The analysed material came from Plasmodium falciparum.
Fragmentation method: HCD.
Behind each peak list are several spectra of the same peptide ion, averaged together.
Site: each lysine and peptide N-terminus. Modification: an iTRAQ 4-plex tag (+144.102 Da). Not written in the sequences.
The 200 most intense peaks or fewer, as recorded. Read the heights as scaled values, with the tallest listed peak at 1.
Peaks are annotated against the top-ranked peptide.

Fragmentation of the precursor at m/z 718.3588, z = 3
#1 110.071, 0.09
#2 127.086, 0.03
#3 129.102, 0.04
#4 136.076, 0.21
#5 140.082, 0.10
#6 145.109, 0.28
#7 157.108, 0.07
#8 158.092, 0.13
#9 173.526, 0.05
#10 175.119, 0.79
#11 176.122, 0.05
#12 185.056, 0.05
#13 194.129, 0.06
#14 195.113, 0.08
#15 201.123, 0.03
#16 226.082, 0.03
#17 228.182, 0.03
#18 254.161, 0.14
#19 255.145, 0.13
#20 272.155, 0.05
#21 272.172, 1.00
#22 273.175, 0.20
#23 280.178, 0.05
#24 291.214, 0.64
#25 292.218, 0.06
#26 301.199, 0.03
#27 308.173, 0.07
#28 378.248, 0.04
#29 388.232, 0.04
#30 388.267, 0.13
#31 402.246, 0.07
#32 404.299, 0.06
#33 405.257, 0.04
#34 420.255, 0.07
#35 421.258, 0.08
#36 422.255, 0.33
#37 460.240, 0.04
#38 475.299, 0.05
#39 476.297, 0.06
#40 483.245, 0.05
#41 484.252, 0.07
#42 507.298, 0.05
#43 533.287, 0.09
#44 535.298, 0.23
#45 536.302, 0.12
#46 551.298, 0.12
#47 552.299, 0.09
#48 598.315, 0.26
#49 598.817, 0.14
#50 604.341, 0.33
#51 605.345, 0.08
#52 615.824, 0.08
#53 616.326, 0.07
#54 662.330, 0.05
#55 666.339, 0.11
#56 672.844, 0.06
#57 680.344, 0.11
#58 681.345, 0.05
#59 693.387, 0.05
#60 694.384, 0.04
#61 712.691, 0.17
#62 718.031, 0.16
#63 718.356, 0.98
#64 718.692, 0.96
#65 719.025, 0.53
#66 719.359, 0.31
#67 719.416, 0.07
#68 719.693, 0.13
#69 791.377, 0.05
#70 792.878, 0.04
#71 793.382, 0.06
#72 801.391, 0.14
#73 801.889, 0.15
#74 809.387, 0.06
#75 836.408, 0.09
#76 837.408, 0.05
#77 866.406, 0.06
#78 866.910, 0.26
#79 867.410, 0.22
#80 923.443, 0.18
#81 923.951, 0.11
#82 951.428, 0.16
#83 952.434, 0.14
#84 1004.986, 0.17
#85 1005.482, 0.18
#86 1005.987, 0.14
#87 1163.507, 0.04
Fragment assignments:
136.08: Y immonium
145.11: whole tag
280.18: a1
291.21: y1
292.22: y1 iso1
308.17: b1
421.26: b2
422.26: y2
533.29: y3-H2O
551.30: y3
552.30: y3 iso1
598.32: y7 2+
598.82: y7 2+ iso1
615.82: b7 2+
616.33: b7 2+ iso1
662.33: y4-H2O
666.34: b4
672.84: b8 2+
680.34: y4
681.35: y4 iso1
712.69: prec-NH3 3+
718.36: prec 3+
718.69: prec 3+ iso1
719.03: prec 3+ iso2
719.36: prec 3+ iso3
791.38: y5-H2O
792.88: b10-H2O 2+
793.38: b10-NH3 2+
801.39: y10 2+
801.89: y10 2+ iso1
809.39: y5
866.41: b11 2+
866.91: y11 2+
867.41: y11 2+ iso1
Best match: YIMNYEKNEEEMK
P(correct): 99%
Mods: only the fixed ones | Chemical formula: C86[13C]9H149N20[15N]3O29S2 | Theoretical neutral mass: 2152.0546 Da | Intensity explained: 52% | Bond coverage: 11 of 12 | Order not shown by the fragments: Y5-E6